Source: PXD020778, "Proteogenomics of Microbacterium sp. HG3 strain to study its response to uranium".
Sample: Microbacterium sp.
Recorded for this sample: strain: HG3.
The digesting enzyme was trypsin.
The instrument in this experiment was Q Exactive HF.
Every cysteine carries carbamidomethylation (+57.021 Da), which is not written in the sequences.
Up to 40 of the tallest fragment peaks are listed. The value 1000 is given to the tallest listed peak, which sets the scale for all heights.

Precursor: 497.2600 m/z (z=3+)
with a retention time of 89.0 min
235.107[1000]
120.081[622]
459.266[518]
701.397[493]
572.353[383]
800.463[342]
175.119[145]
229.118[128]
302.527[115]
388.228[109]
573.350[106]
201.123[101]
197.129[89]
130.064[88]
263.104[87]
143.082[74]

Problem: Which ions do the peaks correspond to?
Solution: imm(F) 120.081, int AA 143.082, y1 175.119, int VE-CO 201.123, int VE 229.118, a2 235.107, b2 263.104, y3 388.228, y4 459.266, y5 572.353, y6 701.397, y7 800.463

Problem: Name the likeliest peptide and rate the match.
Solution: DFAADGIVEIANVR (almost certain)

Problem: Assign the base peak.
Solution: The signal at m/z 235.107 corresponds to a2, namely the first 2 residues (DF), charge 1+, minus CO.

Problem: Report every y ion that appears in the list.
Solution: y1, y3, y4, y5, y6 and y7.

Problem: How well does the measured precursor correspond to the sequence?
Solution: From the calculated m/z, 497.2597, an error of +0.6 ppm follows.